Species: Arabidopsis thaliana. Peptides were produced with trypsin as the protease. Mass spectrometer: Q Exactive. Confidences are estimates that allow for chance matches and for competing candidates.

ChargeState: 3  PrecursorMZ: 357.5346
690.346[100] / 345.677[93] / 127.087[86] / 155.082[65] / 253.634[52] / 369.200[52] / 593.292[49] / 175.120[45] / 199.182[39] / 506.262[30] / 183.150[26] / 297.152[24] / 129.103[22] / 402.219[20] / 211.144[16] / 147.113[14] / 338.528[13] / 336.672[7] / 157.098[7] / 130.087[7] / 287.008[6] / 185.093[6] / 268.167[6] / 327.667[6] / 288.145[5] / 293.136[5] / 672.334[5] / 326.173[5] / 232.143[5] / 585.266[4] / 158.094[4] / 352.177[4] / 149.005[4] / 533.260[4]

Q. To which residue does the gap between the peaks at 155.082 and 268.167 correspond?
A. Peak-to-peak difference 113.085; matches leucine or isoleucine (L/I), residue mass 113.084.

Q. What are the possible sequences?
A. GPLLPSHGHR, 0.99

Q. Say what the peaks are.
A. y1+ +R 175.120; y3+ +GH 369.200; y4+ +H 506.262; y4++ 253.634; y5+ +S 593.292; y5++ 297.152; y6+ +P 690.346; y6++ 345.677; y7++ +L 402.219; y9+++ +PL 338.528; b2+ +GP 155.082; b3+ +L 268.167; y1-NH3+ 158.094; y3-NH3+ 352.177; y5-H2O++ 288.145; y6-H2O+ 672.334; y6-H2O++ 336.672; a2+ 127.087; internal-PS-CO 157.098; internal-PL-CO 183.150; internal-PS 185.093; internal-PL 211.144